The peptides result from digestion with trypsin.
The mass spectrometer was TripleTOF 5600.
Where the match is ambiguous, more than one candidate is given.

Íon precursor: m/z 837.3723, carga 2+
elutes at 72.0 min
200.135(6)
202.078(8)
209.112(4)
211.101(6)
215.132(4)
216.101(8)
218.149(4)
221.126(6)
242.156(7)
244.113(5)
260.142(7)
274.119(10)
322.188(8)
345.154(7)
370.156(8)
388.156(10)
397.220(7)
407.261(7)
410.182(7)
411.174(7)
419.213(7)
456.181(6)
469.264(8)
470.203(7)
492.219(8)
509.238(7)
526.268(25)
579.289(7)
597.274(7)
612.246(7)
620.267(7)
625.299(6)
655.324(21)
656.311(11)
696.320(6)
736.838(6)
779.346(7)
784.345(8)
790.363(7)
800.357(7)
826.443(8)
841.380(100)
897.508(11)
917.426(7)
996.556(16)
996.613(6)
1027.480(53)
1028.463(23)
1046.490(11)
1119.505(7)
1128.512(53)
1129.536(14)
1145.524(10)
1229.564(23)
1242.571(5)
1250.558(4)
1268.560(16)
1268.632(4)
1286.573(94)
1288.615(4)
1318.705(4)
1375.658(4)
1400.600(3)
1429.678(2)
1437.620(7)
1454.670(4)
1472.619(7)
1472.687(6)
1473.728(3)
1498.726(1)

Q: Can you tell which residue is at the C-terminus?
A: R, that is, arginine.

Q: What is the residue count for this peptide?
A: The peptide has 14 residues.

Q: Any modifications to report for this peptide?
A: No modification to report.

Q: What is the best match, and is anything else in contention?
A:
#1 NSWGTTWGEEGFFR (very strong)

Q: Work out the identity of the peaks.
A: 202.078 is b2; 274.119 is int SW; 322.188 is y2; 345.154 is int WGT; 370.156 is b3-H2O; 388.156 is b3; 469.264 is y3; 526.268 is y4; 655.324 is y5; 736.838 is y12^2; 841.380 is y7; 1027.480 is y8; 1128.512 is y9; 1229.564 is y10; 1268.560 is y11-H2O; 1286.573 is y11; 1454.670 is y12-H2O; 1472.687 is y12

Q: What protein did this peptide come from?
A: dipeptidyl-peptidase I (A0A8C7TZI6), residues 421 to 434.

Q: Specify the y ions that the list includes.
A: y2, y3, y4, y5, y7, y8, y9, y10, y11 and y12.